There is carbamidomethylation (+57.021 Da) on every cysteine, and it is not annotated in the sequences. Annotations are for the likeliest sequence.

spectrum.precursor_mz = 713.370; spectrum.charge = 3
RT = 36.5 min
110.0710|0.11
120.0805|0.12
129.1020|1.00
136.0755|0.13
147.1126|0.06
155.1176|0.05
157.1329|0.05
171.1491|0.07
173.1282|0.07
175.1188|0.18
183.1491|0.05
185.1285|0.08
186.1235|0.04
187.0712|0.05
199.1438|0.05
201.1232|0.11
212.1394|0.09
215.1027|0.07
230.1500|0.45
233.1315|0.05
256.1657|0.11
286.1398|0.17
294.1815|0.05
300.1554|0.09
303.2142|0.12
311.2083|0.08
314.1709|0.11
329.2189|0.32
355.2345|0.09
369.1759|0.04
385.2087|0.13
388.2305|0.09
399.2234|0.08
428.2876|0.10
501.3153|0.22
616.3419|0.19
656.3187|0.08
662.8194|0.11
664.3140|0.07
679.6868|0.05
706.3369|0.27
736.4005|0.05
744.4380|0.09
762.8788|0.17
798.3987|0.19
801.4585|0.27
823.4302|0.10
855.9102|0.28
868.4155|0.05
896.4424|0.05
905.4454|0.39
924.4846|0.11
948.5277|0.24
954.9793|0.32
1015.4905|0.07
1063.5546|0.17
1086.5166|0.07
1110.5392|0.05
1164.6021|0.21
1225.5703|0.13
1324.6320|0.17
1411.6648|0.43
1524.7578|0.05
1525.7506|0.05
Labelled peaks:
175.12: y1
388.23: y3
501.32: y4
616.34: y5
744.44: y6
801.46: y7
948.53: y8
1063.55: y9
1164.60: y10
1324.63: y11
662.82: y11^2
1411.66: y12
706.34: y12^2
1524.76: y13
762.88: y13^2
798.40: y14^2
855.91: y15^2
905.45: y16^2
954.98: y17^2
679.69: y18^3
230.15: b2
329.22: b3
428.29: b4
896.44: y16-H2O^2
212.14: b2-H2O
311.21: b3-H2O
399.22: b8-NH3^2
157.13: int(AL-CO)
171.15: int(VV-CO)
173.13: int(LS-CO)
185.13: int(AL)
186.12: int(GK)
187.07: int(DA)
199.14: int(VV)
201.12: int(LS)
215.10: int(VD)
286.14: int(VDA)
300.16: int(DAL)
314.17: int(VVD)
385.21: int(VVDA)
120.08: immonium F
1525.75: y13+i
Interpretation: TKVVDALSCTDFGKDINVR
Posterior probability: 99%
Lower-ranked matches: -
Chemical formula: C91H152N26O31S; Explained intensity: 71%; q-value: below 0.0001; Protein: Asparagine--tRNA ligase (asnS, A0A2M8TUD0); Residues: 22-40; Species: Prevotella intermedia; Neutral mass: 2137.088 Da; Order not fixed by the main ion series: N17-V18

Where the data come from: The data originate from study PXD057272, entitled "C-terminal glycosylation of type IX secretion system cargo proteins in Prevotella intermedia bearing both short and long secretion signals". The material is from Prevotella intermedia ATCC 25611 = DSM 20706. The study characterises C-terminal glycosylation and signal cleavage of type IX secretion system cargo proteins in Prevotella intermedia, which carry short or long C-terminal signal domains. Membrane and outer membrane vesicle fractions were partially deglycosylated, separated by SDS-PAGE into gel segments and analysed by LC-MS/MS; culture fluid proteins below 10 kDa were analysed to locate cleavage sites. Conditions of this sample: strain: ATCC 25611; medium: brain-heart infusion and tryptic soy broth with hemin, vitamin K and cysteine; time: 24 h growth. Proteolysis was carried out with trypsin. Recorded on Orbitrap Fusion Lumos.